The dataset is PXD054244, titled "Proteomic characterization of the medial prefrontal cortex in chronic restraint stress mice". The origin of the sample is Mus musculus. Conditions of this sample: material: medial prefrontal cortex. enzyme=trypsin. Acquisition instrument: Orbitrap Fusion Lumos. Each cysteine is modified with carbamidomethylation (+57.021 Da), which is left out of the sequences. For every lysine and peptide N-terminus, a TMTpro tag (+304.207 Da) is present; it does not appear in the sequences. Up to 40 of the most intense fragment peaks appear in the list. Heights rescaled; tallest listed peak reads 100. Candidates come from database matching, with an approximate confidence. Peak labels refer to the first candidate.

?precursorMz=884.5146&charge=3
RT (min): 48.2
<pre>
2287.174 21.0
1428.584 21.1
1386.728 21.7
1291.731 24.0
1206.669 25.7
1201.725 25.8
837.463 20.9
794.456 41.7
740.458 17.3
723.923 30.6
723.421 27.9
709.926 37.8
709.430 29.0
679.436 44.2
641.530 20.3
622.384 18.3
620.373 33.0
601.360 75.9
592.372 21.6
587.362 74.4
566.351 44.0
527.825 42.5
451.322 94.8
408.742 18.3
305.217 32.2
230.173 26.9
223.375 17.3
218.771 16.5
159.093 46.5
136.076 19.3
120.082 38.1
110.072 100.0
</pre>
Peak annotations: 120.082 imm(F), 305.217 cleaved tag, 451.322 y1, 527.825 b4++, 566.351 y2, 601.360 b5++, 679.436 y3, 723.421 b7++, 723.923 b7++ M+1, 794.456 y4, 1201.725 b5
Peptide call: SKETFPFPTTLDIDK
Estimated confidence: 99%
PTMs: only the fixed ones; Elemental formula: C104[13C]21H198N20[15N]6O35; Calculated monoisotopic mass: 2650.5040 Da; Matched intensity: 44%; Bonds covered: 7 of 14; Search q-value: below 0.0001; Source protein: Small membrane A-kinase anchor protein (Q9CPS8); Taxon: Mus musculus; Residues whose order the peaks leave open: S1-T4, P6-F7, P8-L11